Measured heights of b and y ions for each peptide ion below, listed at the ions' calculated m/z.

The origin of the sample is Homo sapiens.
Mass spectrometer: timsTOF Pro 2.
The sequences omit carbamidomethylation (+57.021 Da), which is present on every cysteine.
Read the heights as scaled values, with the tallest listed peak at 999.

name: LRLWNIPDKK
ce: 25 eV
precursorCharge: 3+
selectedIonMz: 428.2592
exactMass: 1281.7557
275.208,69 = y2
285.182,588 = b4(2+)
487.287,999 = y4
569.356,896 = b4
600.372,651 = y5
683.399,387 = b5
1008.562,142 = b8

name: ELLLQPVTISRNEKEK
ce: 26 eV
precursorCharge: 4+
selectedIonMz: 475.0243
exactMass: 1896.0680
243.134,360 = b2
276.155,302 = y2
356.218,250 = b3
404.250,399 = y3
469.302,276 = b4
502.280,548 = y8(2+)
533.293,389 = y4
552.804,999 = y9(2+)
597.361,165 = b5
602.338,363 = y10(2+)
647.336,350 = y5
650.865,386 = y11(2+)
694.413,266 = b6
714.894,483 = y12(2+)
771.436,548 = y13(2+)
811.467,191 = b14(2+)
890.469,246 = y7
1003.553,195 = y8

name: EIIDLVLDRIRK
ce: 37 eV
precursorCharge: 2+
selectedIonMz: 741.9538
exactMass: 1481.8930
243.134,999 = b2
303.214,935 = y2
356.218,651 = b3
572.399,806 = y4
584.329,852 = b5
683.397,798 = b6
687.426,898 = y5
911.508,678 = b8
1067.609,202 = b9

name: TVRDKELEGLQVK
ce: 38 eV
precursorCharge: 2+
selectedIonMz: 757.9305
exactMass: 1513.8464
246.181,735 = y2
374.240,390 = y3
472.251,402 = b4
600.346,628 = b5
729.389,415 = b6
786.472,364 = y7
842.473,333 = b7
971.516,465 = b8
1028.537,509 = b9
1043.609,999 = y9
1141.621,553 = b10
1158.636,402 = y10
1269.680,704 = b11